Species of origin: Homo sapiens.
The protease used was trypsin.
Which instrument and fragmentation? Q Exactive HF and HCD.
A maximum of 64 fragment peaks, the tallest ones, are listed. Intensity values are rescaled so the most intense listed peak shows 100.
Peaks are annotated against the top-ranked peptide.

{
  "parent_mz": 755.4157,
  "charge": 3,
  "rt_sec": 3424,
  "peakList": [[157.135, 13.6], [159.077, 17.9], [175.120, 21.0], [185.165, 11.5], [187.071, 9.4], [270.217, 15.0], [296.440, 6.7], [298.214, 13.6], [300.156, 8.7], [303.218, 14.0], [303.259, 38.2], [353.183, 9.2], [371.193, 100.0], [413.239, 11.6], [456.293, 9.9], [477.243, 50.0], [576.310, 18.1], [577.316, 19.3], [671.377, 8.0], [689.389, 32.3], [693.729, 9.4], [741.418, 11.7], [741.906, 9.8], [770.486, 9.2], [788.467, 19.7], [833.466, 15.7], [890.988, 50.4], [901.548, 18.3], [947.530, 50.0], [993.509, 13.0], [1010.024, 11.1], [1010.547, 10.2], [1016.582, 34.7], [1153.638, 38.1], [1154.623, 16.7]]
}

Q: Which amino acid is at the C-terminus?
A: Arginine [R].

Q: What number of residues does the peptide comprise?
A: The peptide has 20 residues.

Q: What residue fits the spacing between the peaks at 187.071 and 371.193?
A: The gap amounts to 184.122; the matching residue is lysine (K) with propionylation at residue mass 184.121.

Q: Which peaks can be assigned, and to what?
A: 175.120 is y1 +R | 477.243 is y5 | 576.310 is y6 +V | 689.389 is y7 +L | 788.467 is y8 +V | 901.548 is y9 +I | 1016.582 is y10 +D | 1153.638 is y11 +H | 577.316 is y11++ | 741.418 is y14++ +SQI | 833.466 is y15++ +K[+56.0262] | 890.988 is y16++ +D | 947.530 is y17++ +L | 187.071 is b2 +DA | 371.193 is b3 +K[+56.0262] | 300.156 is b5++ +LD | 671.377 is y7-H2O | 353.183 is b3-H2O | 159.077 is a2 | 270.217 is K[+56.0262]L-CO internal | 298.214 is K[+56.0262]L internal | 413.239 is K[+56.0262]LD internal

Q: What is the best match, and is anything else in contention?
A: DAK[+56.0262]LDK[+56.0262]SQIHDIVLVGGSTR (0.90)

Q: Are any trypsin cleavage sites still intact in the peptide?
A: Zero.

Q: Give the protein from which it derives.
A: Heat shock cognate 71 kDa protein (HSPA8, P11142), residues 323 to 342.

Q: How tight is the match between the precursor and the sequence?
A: Expected m/z 755.4130; deviation +3.6 ppm.